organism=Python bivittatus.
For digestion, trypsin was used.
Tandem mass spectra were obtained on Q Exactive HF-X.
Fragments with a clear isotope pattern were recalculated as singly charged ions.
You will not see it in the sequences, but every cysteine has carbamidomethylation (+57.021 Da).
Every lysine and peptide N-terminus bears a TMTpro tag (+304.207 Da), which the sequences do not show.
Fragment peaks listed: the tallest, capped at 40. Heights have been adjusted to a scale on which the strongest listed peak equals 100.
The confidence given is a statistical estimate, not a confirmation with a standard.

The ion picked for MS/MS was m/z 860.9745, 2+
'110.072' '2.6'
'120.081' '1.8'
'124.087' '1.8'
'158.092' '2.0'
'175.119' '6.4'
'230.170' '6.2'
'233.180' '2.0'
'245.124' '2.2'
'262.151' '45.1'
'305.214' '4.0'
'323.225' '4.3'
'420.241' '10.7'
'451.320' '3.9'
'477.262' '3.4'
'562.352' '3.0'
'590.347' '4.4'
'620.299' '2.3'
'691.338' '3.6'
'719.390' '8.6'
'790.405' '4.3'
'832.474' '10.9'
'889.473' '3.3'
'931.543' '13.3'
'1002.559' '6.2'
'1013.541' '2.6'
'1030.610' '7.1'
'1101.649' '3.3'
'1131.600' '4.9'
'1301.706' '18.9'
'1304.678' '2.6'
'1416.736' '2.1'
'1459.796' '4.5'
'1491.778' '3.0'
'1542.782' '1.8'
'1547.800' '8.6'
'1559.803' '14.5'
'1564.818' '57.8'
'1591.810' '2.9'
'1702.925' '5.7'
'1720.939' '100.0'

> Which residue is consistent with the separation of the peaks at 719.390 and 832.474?
Difference 113.084, in line with leucine or isoleucine (L/I) (residue mass 113.084).

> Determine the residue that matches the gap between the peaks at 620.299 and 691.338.
The step is 71.039; alanine (A) has residue mass 71.037 and matches it.

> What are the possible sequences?
DGIELVVASVGDSR 99%

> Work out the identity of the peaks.
158.092 (y_1-NH3) | 175.119 (y_1) | 245.124 (y_2-NH3) | 262.151 (y_2) | 305.214 (whole tag) | 420.241 (b_1) | 477.262 (b_2) | 562.352 (a_3) | 590.347 (b_3) | 620.299 (y_6) | 691.338 (y_7) | 719.390 (b_4) | 790.405 (y_8) | 832.474 (b_5) | 889.473 (y_9) | 931.543 (b_6) | 1002.559 (y_10) | 1030.610 (b_7) | 1101.649 (b_8) | 1131.600 (y_11) | 1301.706 (y_13) | 1459.796 (b_12) | 1720.939 (p)

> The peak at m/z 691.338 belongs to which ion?
At m/z 691.338: y_7, corresponding to the last 7 residues (ASVGDSR), charge 1+.

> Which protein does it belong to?
protein-serine/threonine phosphatase (LOC103059689, A0A9F2WHU8), residues 50 to 63.

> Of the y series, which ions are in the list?
y1, y2, y6, y7, y8, y9, y10, y11 and y13.

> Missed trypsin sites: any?
None.